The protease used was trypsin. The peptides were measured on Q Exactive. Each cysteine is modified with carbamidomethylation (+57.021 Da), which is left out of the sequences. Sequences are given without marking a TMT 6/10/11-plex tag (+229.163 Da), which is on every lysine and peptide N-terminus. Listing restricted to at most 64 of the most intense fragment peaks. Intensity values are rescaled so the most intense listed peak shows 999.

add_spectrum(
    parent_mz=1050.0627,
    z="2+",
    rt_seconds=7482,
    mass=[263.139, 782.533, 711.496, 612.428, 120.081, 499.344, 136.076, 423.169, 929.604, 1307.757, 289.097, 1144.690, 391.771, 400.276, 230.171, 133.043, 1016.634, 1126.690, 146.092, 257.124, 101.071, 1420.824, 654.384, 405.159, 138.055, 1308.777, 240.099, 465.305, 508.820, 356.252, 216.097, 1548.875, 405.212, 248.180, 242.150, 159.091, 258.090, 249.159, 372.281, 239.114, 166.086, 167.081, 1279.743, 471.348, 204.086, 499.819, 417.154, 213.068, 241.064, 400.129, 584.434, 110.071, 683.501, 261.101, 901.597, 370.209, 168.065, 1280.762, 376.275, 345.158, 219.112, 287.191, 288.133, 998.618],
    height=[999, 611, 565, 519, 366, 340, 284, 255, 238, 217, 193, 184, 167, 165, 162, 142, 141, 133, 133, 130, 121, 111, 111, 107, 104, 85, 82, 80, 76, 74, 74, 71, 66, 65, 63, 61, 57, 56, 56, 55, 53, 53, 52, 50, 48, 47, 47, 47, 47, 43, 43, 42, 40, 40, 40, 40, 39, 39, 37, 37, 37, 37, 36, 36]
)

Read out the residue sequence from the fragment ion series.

The precursor at m/z 1050.0627 with charge 2+ has a neutral mass of 2098.111 Da.

The y series goes from the C-terminus, and its starting value is water plus a proton (19.018):
y1 166.086: +147.068 = F
y2 263.139: +97.053 = P
y3 423.169: +160.030 = C(+57.02)
Subtract the last y ion from the whole peptide (MH+): 1675.95 = residues left unassigned

The b series goes from the N-terminus, and its starting value is a proton (1.007):
b1 287.191: +286.184 = G with the terminal +229.16
b2 400.276: +113.085 = L/I
b3 499.344: +99.068 = V
b4 612.428: +113.084 = L/I
b5 711.496: +99.068 = V
b6 782.533: +71.037 = A
b7 929.604: +147.071 = F
b8 1016.634: +87.030 = S
b9 1144.690: +128.056 = Q
b10 1307.757: +163.067 = Y

Joining the ladders at b 1307.757 and y 423.169: 369.20 = residues left unassigned

Result: GLVLVAFSQY[369.20]CPF, incomplete where a mass is shown. I and L are not distinguished.

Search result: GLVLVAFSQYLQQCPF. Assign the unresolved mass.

369.20 Da is LQQ, whose residues add up to 369.201.
The peptide's calculated mass is 2098.112 Da.

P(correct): 99%
Interpreted peaks: 101.071 -> imm(Q), 120.081 -> imm(F), 133.043 -> imm(C(cam)), 136.076 -> imm(Y), 166.086 -> y1, 216.097 -> int SQ, 219.112 -> int AF, 230.171 -> cleaved tag, 242.150 -> int LQ, 257.124 -> int QQ, 258.090 -> int CP, 261.101 -> int QC-CO, 263.139 -> y2, 287.191 -> b1, 289.097 -> int QC, 370.209 -> int LQQ, 372.281 -> a2, 400.276 -> b2, 405.159 -> y3-H2O, 405.212 -> int QYL, 417.154 -> int QQC, 423.169 -> y3, 471.348 -> a3, 499.344 -> b3, 584.434 -> a4, 612.428 -> b4, 683.501 -> a5, 711.496 -> b5, 782.533 -> b6, 929.604 -> b7, 998.618 -> b8-H2O, 1016.634 -> b8, 1126.690 -> b9-H2O, 1144.690 -> b9, 1307.757 -> b10